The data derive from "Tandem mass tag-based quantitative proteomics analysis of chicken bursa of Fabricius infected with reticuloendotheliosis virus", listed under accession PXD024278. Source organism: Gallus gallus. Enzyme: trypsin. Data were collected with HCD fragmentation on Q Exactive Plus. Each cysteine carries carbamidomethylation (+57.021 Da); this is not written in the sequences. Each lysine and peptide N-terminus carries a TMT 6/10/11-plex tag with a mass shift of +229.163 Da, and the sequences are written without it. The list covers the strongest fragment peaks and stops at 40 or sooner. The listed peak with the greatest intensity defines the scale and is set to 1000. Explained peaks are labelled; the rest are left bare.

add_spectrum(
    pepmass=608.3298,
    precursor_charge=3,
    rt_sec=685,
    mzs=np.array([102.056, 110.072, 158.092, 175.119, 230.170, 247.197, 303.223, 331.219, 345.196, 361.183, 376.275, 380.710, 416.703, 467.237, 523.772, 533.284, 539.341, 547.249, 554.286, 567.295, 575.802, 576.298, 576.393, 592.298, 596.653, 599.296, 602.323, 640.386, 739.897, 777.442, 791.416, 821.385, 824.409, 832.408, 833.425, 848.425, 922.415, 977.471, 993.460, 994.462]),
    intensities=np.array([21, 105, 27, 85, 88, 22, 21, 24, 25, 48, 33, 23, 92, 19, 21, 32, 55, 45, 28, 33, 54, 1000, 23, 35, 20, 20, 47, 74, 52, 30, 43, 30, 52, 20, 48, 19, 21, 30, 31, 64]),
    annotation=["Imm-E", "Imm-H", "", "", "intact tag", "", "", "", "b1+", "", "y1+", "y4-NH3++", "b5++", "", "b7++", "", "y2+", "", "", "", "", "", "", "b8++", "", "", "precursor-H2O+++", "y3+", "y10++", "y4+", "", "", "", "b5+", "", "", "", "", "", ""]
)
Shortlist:
1) DSREDITHTYK (0.99)
Modified residues: only the fixed ones
Intensity explained: 28%
Bond coverage: 6 of 10